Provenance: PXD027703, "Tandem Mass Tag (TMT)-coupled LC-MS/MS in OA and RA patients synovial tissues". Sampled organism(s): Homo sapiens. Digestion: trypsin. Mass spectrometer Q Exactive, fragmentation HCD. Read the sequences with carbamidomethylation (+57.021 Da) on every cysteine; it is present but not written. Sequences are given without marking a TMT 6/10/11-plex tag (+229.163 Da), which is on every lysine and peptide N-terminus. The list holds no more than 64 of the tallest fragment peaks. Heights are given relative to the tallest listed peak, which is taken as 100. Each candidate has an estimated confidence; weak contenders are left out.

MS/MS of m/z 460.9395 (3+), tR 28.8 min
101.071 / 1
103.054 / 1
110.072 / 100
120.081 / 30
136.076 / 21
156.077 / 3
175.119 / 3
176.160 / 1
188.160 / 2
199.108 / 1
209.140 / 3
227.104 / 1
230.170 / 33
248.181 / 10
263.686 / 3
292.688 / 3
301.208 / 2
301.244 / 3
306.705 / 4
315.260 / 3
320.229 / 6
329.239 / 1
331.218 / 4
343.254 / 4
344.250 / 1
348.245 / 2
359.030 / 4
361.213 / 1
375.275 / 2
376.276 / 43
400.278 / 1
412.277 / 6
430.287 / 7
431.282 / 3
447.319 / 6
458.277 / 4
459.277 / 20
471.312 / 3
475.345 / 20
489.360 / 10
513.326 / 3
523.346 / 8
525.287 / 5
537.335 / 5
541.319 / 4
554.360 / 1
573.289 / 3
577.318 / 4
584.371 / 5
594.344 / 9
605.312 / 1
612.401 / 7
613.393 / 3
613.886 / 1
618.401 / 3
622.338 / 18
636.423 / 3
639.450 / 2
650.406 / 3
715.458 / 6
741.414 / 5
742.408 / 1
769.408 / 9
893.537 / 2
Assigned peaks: 376.276 (y1), 475.345 (y2), 612.401 (y3), 306.705 (y3++), 331.218 (b1), 459.277 (b2), 622.338 (b3), 769.408 (b4), 605.312 (b3-NH3), 431.282 (a2), 594.344 (a3), 741.414 (a4), 101.071 (imm(Q)), 110.072 (imm(H)), 120.081 (imm(F)), 136.076 (imm(Y)), 230.170 (whole tag)
Assignment: TQYFHVK [98%]
Modified residues: only the fixed ones
Precursor error: -0.0 ppm
Explained intensity: 67%
Bonds covered: 6 of 6
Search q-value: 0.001
Protein: Myeloid cell nuclear differentiation antigen (MNDA, P41218)
Residues: 244-250
Neutral mass: 1379.797 Da
Order taken from the database: none